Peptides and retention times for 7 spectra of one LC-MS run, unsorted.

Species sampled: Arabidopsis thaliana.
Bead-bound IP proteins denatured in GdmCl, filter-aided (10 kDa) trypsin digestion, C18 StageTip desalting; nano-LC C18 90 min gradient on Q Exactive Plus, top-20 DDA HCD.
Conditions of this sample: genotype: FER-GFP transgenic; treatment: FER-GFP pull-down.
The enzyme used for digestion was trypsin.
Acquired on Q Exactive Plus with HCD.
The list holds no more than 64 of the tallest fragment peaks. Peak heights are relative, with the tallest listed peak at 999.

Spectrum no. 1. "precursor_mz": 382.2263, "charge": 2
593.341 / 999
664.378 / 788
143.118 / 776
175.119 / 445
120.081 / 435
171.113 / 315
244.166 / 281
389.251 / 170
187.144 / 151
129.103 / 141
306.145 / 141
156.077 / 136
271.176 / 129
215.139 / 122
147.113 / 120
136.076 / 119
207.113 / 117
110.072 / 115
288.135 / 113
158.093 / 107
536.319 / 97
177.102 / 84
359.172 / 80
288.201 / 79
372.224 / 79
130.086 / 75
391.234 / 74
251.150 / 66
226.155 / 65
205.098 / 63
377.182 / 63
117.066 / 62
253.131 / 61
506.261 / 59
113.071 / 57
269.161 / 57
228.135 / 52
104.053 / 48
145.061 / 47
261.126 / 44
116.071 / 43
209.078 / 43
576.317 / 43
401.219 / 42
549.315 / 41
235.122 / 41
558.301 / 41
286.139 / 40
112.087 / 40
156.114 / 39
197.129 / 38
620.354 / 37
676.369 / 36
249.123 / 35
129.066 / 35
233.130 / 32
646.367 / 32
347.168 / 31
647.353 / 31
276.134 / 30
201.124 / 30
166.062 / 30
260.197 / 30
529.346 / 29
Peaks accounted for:
* 175.119 = y1 +R
* 288.201 = y2 +I
* 389.251 = y3 +T
* 536.319 = y4 +F
* 593.341 = y5 +G
* 664.378 = y6 +A
* 171.113 = b2 +VA
* 228.135 = b3 +G
* 158.093 = y1-NH3
* 271.176 = y2-NH3
* 372.224 = y3-NH3
* 576.317 = y5-NH3
* 646.367 = y6-H2O
* 647.353 = y6-NH3
* 143.118 = a2
* 129.066 = internal AG
* 177.102 = internal GF-CO
* 187.144 = internal TI-CO
* 197.129 = internal TI-H2O
* 205.098 = internal GF
* 215.139 = internal TI
* 249.123 = internal FT
* 276.134 = internal AGF
* 288.135 = internal GFT-H2O
* 306.145 = internal GFT
* 377.182 = internal AGFT
* 112.087 = imm. R-NH3
* 120.081 = imm. F
Sequence: VAGFTIR - high
Elution time: 55.3 minutes

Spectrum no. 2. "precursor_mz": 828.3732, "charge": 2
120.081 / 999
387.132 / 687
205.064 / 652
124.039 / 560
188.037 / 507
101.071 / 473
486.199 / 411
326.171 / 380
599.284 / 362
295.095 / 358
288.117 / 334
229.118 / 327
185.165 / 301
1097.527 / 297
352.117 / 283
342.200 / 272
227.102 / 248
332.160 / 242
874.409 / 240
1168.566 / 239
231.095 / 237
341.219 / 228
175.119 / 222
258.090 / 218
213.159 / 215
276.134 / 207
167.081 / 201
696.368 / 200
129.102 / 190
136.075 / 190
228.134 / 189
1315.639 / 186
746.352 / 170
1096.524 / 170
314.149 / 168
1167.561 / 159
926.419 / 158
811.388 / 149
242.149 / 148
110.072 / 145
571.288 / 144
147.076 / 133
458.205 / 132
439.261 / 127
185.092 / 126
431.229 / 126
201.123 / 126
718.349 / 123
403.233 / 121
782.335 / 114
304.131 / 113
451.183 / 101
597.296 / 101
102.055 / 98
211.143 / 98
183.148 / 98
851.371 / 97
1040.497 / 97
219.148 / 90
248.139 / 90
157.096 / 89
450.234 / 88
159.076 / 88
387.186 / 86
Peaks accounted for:
* 295.095 = y2 +M(+15.99)E
* 352.117 = y3 +G
* 451.183 = y4 +V
* 782.335 = y7 +PSF
* 258.090 = b2 +C(+57.02)P
* 387.132 = b3 +E
* 486.199 = b4 +V
* 599.284 = b5 +L
* 746.352 = b6 +F
* 874.409 = b7 +Q
* 231.095 = y2-CH4SO
* 288.117 = y3-CH4SO
* 387.186 = y4-CH4SO
* 458.205 = a4
* 571.288 = a5
* 304.131 = internal VGM(+15.99)
* 314.149 = internal PSF-H2O
* 326.171 = internal PEV
* 332.160 = internal PSF
* 342.200 = internal EVL
* 431.229 = internal PSFV
* 101.071 = imm. Q
* 102.055 = imm. E
* 120.081 = imm. F
Sequence: C(+57.02)PEVLFQPSFVGM(+15.99)E - high
Elution time: 75.5 minutes

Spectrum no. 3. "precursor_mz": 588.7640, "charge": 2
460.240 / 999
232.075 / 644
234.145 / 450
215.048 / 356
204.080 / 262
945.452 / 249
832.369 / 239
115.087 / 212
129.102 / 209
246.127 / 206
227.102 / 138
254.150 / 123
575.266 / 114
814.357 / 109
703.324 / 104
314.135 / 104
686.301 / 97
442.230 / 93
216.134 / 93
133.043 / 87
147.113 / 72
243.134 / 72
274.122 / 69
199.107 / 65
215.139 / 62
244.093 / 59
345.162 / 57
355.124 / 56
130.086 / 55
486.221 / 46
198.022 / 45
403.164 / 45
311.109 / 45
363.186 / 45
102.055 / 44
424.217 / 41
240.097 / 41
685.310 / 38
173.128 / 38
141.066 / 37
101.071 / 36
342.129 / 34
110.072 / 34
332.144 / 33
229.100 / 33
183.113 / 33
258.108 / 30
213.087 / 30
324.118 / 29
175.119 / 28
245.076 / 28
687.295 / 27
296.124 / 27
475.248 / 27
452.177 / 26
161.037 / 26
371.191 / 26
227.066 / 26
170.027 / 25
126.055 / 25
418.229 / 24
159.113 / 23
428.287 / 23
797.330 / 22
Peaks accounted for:
* 147.113 = y1 +K
* 234.145 = y2 +S
* 363.186 = y3 +E
* 460.240 = y4 +P
* 575.266 = y5 +D
* 703.324 = y6 +Q
* 832.369 = y7 +E
* 945.452 = y8 +L
* 232.075 = b2 +AC(+57.02)
* 345.162 = b3 +L
* 129.102 = y1-H2O
* 130.086 = y1-NH3
* 216.134 = y2-H2O
* 442.230 = y4-H2O
* 685.310 = y6-H2O
* 686.301 = y6-NH3
* 814.357 = y7-H2O
* 204.080 = a2
* 199.107 = internal PE-CO
* 213.087 = internal DP
* 215.139 = internal LE-CO
* 227.102 = internal PE
* 240.097 = internal EQ-H2O
* 243.134 = internal LE
* 244.093 = internal QD
* 246.127 = internal C(+57.02)L-CO
* 258.108 = internal EQ
* 274.122 = internal C(+57.02)L
* 296.124 = internal PES-H2O
* 314.135 = internal PES
* 324.118 = internal DPE-H2O
* 342.129 = internal DPE
* 371.191 = internal LEQ
* 403.164 = internal C(+57.02)LE
* 486.221 = internal LEQD
* 101.071 = imm. Q
* 102.055 = imm. E
* 133.043 = imm. C(cam)
Sequence: AC(+57.02)LEQDPESK - high
Elution time: 33.5 minutes

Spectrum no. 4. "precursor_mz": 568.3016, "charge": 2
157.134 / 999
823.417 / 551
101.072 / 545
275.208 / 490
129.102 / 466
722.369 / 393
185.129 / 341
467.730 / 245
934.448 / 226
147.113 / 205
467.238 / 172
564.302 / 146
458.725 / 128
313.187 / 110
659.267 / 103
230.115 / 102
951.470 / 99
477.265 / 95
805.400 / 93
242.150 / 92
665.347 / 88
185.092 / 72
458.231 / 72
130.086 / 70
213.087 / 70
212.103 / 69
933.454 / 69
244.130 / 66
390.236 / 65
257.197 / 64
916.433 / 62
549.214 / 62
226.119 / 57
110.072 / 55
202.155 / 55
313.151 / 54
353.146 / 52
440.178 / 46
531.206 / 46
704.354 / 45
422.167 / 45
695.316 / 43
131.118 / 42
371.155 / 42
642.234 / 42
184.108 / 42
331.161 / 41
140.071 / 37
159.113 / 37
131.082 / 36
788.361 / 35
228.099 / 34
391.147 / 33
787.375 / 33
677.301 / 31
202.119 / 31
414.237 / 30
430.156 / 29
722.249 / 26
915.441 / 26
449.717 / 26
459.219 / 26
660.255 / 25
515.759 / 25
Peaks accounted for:
* 147.113 = y1 +K
* 275.208 = y2 +K
* 390.236 = y3 +D
* 477.265 = y4 +S
* 564.302 = y5 +S
* 665.347 = y6 +T
* 722.369 = y7 +G
* 823.417 = y8 +T
* 951.470 = y9 +Q
* 185.129 = b2 +AL
* 313.187 = b3 +Q
* 414.237 = b4 +T
* 129.102 = y1-H2O
* 130.086 = y1-NH3
* 257.197 = y2-H2O
* 704.354 = y7-H2O
* 805.400 = y8-H2O
* 934.448 = y9-NH3
* 467.238 = y9-H2O++
* 467.730 = y9-NH3++
* 157.134 = a2
* 202.119 = internal QT-CO
* 212.103 = internal QT-H2O
* 230.115 = internal QT
* 242.150 = internal LQ
* 244.130 = internal DK
* 313.151 = internal SDK-H2O
* 331.161 = internal SDK
* 391.147 = internal TSSD
* 101.072 = imm. Q
Sequence: ALQTGTSSDKK - high
Elution time: 16.3 minutes

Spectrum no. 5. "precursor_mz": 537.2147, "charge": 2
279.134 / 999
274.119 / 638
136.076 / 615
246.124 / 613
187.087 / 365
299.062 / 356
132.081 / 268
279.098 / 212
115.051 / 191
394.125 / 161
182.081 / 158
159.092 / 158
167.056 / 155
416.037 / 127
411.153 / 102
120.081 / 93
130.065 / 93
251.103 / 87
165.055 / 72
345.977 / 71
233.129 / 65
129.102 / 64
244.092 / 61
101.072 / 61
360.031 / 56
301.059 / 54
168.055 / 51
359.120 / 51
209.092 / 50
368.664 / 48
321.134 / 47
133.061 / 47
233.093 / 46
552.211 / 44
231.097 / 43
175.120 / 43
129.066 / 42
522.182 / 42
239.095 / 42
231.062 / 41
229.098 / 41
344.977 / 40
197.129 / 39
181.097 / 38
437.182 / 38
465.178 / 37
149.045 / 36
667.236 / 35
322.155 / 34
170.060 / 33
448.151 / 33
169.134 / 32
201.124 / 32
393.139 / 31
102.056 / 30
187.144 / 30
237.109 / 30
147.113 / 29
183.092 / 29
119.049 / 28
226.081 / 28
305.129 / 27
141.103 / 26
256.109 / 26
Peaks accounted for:
* 182.081 = y1 +Y
* 279.134 = y2 +P
* 274.119 = b2 +SW
* 437.182 = b3 +Y
* 552.211 = b4 +D
* 667.236 = b5 +D
* 256.109 = b2-H2O
* 246.124 = a2
* 231.062 = internal DD
* 244.092 = internal DQ
* 251.103 = internal YD-CO
* 279.098 = internal YD
* 359.120 = internal DDQ
* 394.125 = internal YDD
* 465.178 = internal WYD
* 522.182 = internal YDDQ
* 101.072 = imm. Q
* 136.076 = imm. Y
* 159.092 = imm. W
Sequence: SWYDDQPY - high
Elution time: 72.9 minutes

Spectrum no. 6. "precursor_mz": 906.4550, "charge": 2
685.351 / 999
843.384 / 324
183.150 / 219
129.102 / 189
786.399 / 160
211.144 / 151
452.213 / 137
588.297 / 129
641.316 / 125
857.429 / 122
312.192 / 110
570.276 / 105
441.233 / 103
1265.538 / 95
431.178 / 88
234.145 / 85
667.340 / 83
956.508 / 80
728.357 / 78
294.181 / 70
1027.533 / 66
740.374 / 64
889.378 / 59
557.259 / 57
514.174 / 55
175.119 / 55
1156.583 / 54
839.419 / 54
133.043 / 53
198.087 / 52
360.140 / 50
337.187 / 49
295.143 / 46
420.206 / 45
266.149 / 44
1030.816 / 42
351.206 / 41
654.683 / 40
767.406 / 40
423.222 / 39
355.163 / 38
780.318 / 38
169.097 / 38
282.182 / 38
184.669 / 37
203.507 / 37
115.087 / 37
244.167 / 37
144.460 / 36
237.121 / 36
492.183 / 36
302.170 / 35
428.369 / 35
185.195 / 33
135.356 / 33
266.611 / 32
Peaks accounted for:
* 234.145 = y2 +SK
* 420.206 = y4 +AD
* 588.297 = y6 +PA
* 685.351 = y7 +P
* 786.399 = y8 +T
* 857.429 = y9 +A
* 956.508 = y10 +V
* 1027.533 = y11 +A
* 1156.583 = y12 +E
* 129.102 = y1-H2O
* 667.340 = y7-H2O
* 839.419 = y9-H2O
* 570.276 = y12-NH3++
* 198.087 = b3-H2O
* 295.143 = b4-H2O
* 169.097 = internal AP
* 183.150 = internal PI-CO
* 211.144 = internal PI
* 266.149 = internal PPA
* 282.182 = internal API
* 294.181 = internal PIT-H2O
* 312.192 = internal PIT
* 337.187 = internal PPAA
* 355.163 = internal PAAD
* 360.140 = internal TEE
* 431.178 = internal TEEA
* 441.233 = internal PITE
* 452.213 = internal PPAAD
* 641.316 = internal PITEEA
Sequence: GSAPITEEAVATPPAADSK - high
Elution time: 59.6 minutes

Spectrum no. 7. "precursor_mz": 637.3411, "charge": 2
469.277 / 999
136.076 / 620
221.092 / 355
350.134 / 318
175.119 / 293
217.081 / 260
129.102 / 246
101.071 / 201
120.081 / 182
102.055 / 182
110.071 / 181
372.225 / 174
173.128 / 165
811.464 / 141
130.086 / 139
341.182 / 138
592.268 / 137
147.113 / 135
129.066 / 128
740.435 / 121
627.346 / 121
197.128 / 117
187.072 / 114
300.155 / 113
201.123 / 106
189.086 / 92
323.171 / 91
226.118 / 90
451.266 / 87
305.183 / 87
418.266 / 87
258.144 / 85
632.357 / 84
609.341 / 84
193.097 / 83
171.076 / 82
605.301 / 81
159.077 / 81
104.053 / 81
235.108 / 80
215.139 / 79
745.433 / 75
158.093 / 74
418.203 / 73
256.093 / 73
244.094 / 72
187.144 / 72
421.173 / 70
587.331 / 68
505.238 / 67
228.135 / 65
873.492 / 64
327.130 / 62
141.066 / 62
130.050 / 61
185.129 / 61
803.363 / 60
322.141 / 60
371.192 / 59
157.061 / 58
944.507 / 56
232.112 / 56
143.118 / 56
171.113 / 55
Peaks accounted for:
* 147.113 = y1 +K
* 372.225 = y3 +PQ
* 469.277 = y4 +P
* 627.346 = y6 +GT
* 740.435 = y7 +I
* 811.464 = y8 +A
* 221.092 = b2 +YG
* 350.134 = b3 +E
* 129.102 = y1-H2O
* 130.086 = y1-NH3
* 258.144 = y2-NH3
* 451.266 = y4-H2O
* 609.341 = y6-H2O
* 193.097 = a2
* 322.141 = a3
* 141.066 = internal GT-H2O
* 143.118 = internal IG-CO
* 159.077 = internal GT
* 171.113 = internal IG
* 185.129 = internal IA
* 187.072 = internal GE
* 226.118 = internal PQ
* 300.155 = internal GEI
* 323.171 = internal PPQ
* 371.192 = internal GEIA
* 101.071 = imm. Q
* 102.055 = imm. E
* 136.076 = imm. Y
Sequence: YGEIAIGTPPQK - high
Elution time: 61.3 minutes